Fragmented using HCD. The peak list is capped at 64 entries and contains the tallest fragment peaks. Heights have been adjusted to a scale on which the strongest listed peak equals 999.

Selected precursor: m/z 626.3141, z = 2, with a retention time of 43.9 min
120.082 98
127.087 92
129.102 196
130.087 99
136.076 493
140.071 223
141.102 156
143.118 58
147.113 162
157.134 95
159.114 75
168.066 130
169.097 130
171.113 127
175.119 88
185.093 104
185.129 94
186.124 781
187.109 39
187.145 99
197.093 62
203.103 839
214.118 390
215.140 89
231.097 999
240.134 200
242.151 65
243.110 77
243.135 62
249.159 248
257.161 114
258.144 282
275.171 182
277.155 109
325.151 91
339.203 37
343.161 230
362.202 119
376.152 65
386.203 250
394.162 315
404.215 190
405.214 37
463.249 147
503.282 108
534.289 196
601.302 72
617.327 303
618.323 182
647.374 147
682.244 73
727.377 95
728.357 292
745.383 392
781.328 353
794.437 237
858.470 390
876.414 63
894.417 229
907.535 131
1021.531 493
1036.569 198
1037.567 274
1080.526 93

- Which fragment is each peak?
  - y1, 147.113
- y2, 275.171
- y3, 404.215
- y4, 503.282
- y5, 617.327
- y6, 745.383
- y7, 858.470
- y8, 1021.531
- b2, 231.097
- b3, 394.162
- y1-H2O, 129.102
- y1-NH3, 130.087
- y2-H2O, 257.161
- y2-NH3, 258.144
- y3-H2O, 386.203
- y6-H2O, 727.377
- y6-NH3, 728.357
- b3-H2O, 376.152
- a2, 203.103
- internal LQ, 242.151
- internal QN, 243.110
- internal YL-CO, 249.159
- internal YL, 277.155
- internal YLQ, 405.214
- Y immonium, 136.076

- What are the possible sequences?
  TEYLQNVEQK (99%)
Looks chimeric with: NVELFIATSQK/2 at m/z 625.34, with b2 214.118, b3 343.161, y3 362.202, y4 463.249, y5 534.289, y6 647.374, y7 794.437, y9 1036.569